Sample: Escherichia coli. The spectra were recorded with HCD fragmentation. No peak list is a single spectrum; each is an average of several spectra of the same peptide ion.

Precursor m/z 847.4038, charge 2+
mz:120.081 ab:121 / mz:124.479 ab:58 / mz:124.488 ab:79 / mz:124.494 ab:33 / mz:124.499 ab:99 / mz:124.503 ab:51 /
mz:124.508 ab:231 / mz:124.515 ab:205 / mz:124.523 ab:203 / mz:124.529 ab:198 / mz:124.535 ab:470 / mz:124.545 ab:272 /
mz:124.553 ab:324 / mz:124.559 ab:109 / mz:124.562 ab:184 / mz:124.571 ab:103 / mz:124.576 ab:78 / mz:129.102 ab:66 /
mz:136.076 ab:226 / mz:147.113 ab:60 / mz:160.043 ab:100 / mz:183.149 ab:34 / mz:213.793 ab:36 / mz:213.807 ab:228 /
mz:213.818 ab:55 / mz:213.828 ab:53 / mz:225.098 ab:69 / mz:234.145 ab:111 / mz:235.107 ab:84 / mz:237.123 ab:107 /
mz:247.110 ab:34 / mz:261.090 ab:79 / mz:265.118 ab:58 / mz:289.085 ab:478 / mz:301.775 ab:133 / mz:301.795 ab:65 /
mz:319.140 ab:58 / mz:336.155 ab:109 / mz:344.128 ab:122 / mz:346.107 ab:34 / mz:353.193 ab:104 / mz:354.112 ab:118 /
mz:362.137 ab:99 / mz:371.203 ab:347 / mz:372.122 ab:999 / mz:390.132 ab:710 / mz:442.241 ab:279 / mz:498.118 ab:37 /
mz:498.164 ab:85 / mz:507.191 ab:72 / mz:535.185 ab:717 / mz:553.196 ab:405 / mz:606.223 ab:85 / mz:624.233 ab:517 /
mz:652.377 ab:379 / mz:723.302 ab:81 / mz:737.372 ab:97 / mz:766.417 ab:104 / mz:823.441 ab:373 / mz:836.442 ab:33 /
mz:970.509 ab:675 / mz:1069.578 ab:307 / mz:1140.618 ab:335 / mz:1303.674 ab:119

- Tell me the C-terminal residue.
  It is lysine (K).

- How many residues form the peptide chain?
  Length: 15 residues.

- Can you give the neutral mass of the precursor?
  From (m/z − 1.00728) × 2 we get 1692.793 Da.

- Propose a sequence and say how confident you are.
  #1 METY[Nitrosyl]AVFGNPIAHSK | firm

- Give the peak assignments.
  [(147.113, "y1"), (234.145, "y2"), (371.203, "y3"), (442.241, "y4"), (652.377, "y6"), (766.417, "y7"), (823.441, "y8"), (970.509, "y9"), (1069.578, "y10"), (1140.618, "y11"), (261.090, "b2"), (362.137, "b3"), (129.102, "y1-H2O"), (353.193, "y3-H2O"), (344.128, "b3-H2O"), (319.140, "internal FGN"), (120.081, "immonium F"), (136.076, "immonium Y")]

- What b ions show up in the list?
  b2 and b3.

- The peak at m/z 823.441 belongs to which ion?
  The signal at m/z 823.441 is annotated y8: the last 8 residues (GNPIAHSK), charge 1+.

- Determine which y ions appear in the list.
  y1, y2, y3, y4, y6, y7, y8, y9, y10 and y11.